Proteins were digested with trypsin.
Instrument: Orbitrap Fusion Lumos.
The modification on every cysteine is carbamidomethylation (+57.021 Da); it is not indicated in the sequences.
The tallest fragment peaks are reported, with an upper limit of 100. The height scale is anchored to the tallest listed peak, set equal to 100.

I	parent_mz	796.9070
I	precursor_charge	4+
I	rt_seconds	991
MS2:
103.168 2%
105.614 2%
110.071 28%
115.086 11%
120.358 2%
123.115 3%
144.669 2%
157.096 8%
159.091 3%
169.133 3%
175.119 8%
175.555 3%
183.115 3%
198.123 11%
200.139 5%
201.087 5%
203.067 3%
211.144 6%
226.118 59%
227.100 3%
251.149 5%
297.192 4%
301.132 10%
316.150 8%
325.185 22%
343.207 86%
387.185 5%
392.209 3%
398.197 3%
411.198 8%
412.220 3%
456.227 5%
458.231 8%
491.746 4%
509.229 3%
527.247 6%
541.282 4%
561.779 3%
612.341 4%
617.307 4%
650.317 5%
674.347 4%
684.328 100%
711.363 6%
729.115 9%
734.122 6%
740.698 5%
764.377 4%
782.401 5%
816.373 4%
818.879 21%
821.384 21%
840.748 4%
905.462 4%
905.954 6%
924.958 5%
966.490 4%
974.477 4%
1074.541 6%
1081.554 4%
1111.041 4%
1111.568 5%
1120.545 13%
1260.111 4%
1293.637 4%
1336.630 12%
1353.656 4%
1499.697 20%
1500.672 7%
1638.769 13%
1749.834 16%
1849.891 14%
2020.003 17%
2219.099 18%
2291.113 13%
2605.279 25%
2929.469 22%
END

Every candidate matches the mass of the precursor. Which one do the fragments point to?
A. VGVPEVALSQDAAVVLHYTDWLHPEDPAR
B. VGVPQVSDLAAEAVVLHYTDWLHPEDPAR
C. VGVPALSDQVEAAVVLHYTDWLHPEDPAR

Option B. Count the b and y ions that match: 15 for A, 19 for B and 16 for C.

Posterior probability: 99%
Annotated peaks: 684.33 is y6; 343.21 is y3; 226.12 is int(PQ); 110.07 is H immonium; 2605.28 is y23; 325.19 is int(VPQ); 2929.47 is y26; 821.38 is y7; 818.88 is y13 2+; 1499.70 is y12; 2219.10 is y19; 1749.83 is y14; 1120.55 is y9; 1336.63 is y11; 198.12 is int(PQ-CO); 301.13 is int(HY); 175.12 is y1; 411.20 is y7 2+; 316.15 is int(SDL); 157.10 is b2; 458.23 is y4; 1074.54 is y18 2+; 527.25 is int(PQVSD); 782.40 is b8; 251.15 is int(LH); 201.09 is int(AE); 924.96 is y15 2+; 387.19 is int(SDLA); 974.48 is y16 2+; 227.10 is int(PE); 159.09 is W immonium; 412.22 is int(PQVS); 203.07 is int(SD)